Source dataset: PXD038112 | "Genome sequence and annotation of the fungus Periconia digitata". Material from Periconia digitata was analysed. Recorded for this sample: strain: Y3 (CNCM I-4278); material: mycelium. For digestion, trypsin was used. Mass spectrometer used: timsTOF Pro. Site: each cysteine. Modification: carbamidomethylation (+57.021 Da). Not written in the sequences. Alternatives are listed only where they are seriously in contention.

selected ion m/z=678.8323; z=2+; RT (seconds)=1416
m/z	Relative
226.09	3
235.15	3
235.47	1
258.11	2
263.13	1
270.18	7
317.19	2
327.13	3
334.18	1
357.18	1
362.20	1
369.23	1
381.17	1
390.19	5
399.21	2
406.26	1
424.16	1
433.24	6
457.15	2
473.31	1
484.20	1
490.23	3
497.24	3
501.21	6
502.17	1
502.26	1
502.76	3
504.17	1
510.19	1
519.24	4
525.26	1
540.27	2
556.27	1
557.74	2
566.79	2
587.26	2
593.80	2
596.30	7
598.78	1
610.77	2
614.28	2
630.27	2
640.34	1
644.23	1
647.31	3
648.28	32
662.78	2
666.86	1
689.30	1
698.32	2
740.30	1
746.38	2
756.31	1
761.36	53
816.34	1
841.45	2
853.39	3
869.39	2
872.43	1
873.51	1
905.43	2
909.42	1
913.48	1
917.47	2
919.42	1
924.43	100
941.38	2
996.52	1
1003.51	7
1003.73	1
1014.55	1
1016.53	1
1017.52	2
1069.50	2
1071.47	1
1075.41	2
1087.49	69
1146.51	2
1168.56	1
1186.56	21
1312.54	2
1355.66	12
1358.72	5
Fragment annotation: {"y3 +NEK": 390.19, "y4 +E": 519.24, "y5 +E": 648.28, "y6 +L": 761.36, "y7 +Y": 924.43, "y8 +Y": 1087.49, "y9 +V": 1186.56, "b3 +AVV": 270.18, "b4 +Y": 433.24, "b5 +Y": 596.30, "y5-H2O": 630.27, "y9-H2O": 1168.56, "internal YY": 327.13}
First choice: AVVYYLEENEK
Assignment confidence: confident, 99%
PTMs: none
Elemental formula: C62H93N13O21
Calculated mass: 1355.6609 Da
Precursor error: -8.0 ppm
Cleavages seen: 7 of 10
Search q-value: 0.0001
Protein: Diphosphomevalonate decarboxylase (PDIGIT_LOCUS11782, A0A9W4UPK1)
Taxon: Periconia digitata
Measured neutral mass: 1355.650 Da
Termini: one end was not made by the enzyme
Residues whose order the peaks leave open: A1-V2, N9-K11